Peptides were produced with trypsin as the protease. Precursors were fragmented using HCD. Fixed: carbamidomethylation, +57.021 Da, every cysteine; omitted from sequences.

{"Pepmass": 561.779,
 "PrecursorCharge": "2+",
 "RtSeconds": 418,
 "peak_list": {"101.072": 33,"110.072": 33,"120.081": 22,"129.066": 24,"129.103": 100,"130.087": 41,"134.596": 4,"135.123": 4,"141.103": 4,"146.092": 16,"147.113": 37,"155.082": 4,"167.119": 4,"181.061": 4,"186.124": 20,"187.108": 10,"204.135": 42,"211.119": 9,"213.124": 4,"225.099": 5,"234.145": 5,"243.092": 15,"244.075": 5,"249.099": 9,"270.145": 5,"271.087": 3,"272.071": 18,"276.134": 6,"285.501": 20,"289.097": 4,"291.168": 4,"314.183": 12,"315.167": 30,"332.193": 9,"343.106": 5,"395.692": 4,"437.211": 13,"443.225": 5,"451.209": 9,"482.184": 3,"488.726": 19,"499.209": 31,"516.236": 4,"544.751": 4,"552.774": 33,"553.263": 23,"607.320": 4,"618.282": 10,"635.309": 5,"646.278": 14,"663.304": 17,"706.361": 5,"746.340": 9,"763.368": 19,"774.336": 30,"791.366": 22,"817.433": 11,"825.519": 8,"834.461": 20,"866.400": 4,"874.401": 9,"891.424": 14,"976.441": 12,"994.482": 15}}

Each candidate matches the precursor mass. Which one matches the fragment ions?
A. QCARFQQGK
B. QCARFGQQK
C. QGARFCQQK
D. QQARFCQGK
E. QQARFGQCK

QCARFQQGK, choice A. Compare the matched b and y ions: 12 for A, 9 for B, 4 for C, 7 for D and 4 for E.

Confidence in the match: 99%
Peak assignments: 147.11 y1; 204.14 y2; 332.19 y3; 607.32 y5; 834.46 y7; 994.48 y8; 289.10 b2; 516.24 b4; 663.30 b5; 791.37 b6; 976.44 b8; 488.73 b8(2+); 129.10 y1-H2O; 130.09 y1-NH3; 186.12 y2-H2O; 187.11 y2-NH3; 314.18 y3-H2O; 315.17 y3-NH3; 443.23 y4-NH3; 817.43 y7-NH3; 271.09 b2-H2O; 272.07 b2-NH3; 343.11 b3-NH3; 499.21 b4-NH3; 646.28 b5-NH3; 774.34 b6-NH3; 451.21 b7-H2O(2+); 101.07 a1; 635.31 a5; 763.37 a6; 552.77 p-H2O(2+); 553.26 p-NH3(2+); 276.13 internal FQ; 120.08 F immonium